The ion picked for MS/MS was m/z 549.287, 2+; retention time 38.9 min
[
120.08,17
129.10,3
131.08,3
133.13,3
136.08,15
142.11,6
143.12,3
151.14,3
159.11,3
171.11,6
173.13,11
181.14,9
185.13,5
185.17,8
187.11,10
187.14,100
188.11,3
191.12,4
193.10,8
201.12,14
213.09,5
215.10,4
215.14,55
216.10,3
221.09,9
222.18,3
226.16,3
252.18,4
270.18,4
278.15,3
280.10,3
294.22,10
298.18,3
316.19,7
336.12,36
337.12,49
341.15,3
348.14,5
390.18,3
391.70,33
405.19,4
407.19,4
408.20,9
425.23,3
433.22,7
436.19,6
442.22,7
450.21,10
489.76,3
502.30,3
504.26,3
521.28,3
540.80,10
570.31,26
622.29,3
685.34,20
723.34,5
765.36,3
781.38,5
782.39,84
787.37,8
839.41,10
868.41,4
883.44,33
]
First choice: TLTPDQWAR[+10.0083] [98%]
Modifications: a heavy SILAC label on R9
Molecular formula: C42[13C]6H74N10[15N]4O15
Theoretical neutral mass: 1096.5541 Da
Share of listed intensity explained: 52%
Cleavages seen: 5 of 8
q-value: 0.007
From protein: BolA-like protein 2 (BOLA2, Q9H3K6)
Protein positions: 74-82
Order not fixed by the main ion series: T1-L2, Q6-A8
Fragment annotation:
185.13	y1
570.31	y4
685.34	y5
782.39	y6
391.70	y6^2
883.44	y7
442.22	y7^2
215.14	b2
316.19	b3
425.23	y3-NH3
765.36	y6-NH3
433.22	y7-H2O^2
489.76	y8-H2O^2
298.18	b3-H2O
187.14	a2

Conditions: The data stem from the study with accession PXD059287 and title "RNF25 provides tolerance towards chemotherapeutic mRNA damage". The sample analysed here came from Homo sapiens. The study asks how cells tolerate RNA damage caused by the chemotherapeutic nucleoside analogue azacytidine, and identifies RNF25 as a resistance factor and GCN1/GCN2 as mediators of the integrated stress response. Triple-SILAC-labelled HAP1 cells of different genotypes (control AAVS, RNF25, GCN1 or GCN2 knockout) were treated with cytidine or azacytidine for 4 hours. Labels were pooled, and ubiquitylome (diGly) and phosphoproteome enrichments were analysed. Sample details: strain: HAP1; material: cells; dose: 5 µM; time: 4 hours; extract: diGly (ubiquitin remnant) peptide enrichment. The protease used was trypsin. The fragmentation method was HCD, and the measurements were made on Q Exactive Plus.